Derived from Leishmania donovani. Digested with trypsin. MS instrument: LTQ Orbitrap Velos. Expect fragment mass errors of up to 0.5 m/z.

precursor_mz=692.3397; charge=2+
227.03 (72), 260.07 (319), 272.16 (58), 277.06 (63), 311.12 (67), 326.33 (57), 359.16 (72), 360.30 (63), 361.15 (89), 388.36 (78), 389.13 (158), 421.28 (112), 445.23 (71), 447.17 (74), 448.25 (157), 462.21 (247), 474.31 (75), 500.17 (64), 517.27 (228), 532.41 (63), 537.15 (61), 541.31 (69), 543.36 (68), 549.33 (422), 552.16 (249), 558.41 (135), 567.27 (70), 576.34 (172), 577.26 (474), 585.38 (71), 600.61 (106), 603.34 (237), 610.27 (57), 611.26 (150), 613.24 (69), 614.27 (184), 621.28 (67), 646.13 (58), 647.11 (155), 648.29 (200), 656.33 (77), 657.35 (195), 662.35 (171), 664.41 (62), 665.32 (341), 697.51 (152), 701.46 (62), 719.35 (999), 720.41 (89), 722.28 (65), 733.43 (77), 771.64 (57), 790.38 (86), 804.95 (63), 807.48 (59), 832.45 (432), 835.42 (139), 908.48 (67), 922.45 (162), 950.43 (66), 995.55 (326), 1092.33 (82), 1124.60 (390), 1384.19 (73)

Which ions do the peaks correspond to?
462.21 = y4; 549.33 = y5; 662.35 = y6; 719.35 = y7; 832.45 = y8; 995.55 = y9; 1124.60 = y10; 260.07 = b2; 389.13 = b3; 552.16 = b4; 665.32 = b5; 722.28 = b6; 835.42 = b7; 922.45 = b8; 445.23 = y4-17; 701.46 = y7-18; 648.29 = b5-17; 807.48 = a7; 361.15 = y3 or a3; 720.41 = y7 M+1

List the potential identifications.
MQEYLGLSTEGR, very high

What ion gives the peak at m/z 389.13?
m/z 389.13 is due to b3, that is, the first 3 residues (MQE), charge 1+.

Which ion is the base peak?
It is y7 at m/z 719.35: the last 7 residues (GLSTEGR), charge 1+.